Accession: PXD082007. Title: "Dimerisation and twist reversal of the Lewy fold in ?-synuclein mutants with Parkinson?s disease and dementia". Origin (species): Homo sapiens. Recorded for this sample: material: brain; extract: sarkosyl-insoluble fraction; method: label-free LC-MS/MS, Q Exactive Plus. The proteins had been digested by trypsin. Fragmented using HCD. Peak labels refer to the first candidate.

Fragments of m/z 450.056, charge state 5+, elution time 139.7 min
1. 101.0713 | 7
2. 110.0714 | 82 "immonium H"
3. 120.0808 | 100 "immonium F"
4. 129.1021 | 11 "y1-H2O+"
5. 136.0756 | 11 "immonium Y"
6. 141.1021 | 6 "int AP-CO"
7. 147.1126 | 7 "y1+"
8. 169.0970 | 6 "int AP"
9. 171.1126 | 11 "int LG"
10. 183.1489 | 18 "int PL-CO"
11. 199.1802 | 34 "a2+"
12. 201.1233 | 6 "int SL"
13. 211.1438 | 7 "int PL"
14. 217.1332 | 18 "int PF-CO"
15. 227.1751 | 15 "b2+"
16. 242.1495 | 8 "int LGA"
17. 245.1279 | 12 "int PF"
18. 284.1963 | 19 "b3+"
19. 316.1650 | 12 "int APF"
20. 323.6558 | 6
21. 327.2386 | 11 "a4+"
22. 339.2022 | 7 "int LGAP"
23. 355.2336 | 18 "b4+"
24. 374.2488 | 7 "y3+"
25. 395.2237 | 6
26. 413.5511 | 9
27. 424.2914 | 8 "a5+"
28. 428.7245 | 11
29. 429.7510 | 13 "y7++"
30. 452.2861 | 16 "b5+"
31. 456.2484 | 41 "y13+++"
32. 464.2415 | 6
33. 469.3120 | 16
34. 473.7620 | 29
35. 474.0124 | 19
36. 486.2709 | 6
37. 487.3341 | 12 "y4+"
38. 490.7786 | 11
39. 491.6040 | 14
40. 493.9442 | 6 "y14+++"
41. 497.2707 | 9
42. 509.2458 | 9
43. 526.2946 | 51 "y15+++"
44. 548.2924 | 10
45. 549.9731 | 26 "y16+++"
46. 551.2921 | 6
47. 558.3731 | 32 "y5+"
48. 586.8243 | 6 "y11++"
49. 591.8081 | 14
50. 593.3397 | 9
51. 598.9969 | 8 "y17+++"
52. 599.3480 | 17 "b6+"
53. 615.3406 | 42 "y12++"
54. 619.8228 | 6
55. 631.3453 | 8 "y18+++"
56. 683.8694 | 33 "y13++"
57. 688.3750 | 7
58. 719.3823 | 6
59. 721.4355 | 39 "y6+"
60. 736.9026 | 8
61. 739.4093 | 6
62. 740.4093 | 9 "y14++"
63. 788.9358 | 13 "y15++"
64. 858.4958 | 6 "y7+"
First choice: LLGAPFAPLHGGGSLHYALARK, 99%
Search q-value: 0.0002
Organism: Homo sapiens
Peptide ends: one end was not made by the enzyme
Order not fixed by the main ion series: G12-L15, A20-R21